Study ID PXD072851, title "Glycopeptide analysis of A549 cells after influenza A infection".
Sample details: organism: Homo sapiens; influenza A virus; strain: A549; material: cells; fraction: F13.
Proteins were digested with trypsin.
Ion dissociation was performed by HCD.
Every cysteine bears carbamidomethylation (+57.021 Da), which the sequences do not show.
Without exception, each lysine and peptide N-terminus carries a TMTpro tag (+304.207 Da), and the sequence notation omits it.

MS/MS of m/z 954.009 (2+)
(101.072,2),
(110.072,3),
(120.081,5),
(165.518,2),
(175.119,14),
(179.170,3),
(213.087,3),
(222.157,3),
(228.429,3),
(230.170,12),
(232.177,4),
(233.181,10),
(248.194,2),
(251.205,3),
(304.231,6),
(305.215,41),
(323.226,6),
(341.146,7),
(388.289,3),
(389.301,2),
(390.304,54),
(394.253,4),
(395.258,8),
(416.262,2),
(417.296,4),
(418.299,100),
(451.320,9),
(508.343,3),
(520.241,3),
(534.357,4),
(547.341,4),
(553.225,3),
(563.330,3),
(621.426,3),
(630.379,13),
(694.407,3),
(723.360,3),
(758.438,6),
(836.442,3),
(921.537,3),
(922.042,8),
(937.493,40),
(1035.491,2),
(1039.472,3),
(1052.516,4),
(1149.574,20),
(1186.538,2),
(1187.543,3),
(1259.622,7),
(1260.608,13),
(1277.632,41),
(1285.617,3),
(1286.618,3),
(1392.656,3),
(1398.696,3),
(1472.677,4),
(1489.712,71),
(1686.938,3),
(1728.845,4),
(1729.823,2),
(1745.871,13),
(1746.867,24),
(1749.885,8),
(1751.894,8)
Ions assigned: {"175.119": "y1", "416.262": "y3", "563.330": "y4", "723.360": "y5", "836.442": "y6", "937.493": "y7", "1052.516": "y8", "1149.574": "y9", "1277.632": "y10", "1392.656": "y11", "1489.712": "y12", "418.299": "b1", "630.379": "b3", "758.438": "b4", "1035.491": "y8-NH3", "1259.622": "y10-H2O", "1260.608": "y10-NH3", "1472.677": "y12-NH3", "390.304": "a1", "213.087": "internal-PD", "341.146": "internal-PDQ", "553.225": "internal-PDQPD", "101.072": "immonium Q", "120.081": "immonium F", "305.215": "whole tag"}
What it could be: {"IPDQPDTLCFQIR": "99%"}
Modifications: only the fixed ones; Chemical formula: C78[13C]7H136N20[15N]2O25S; Matched intensity: 70%; From protein: Phosphatidylinositol 3,4,5-trisphosphate-dependent Rac exchanger 1 protein (PREX1, Q8TCU6); Precursor neutral mass: 1906.003 Da; Order not shown by the fragments: Q11-I12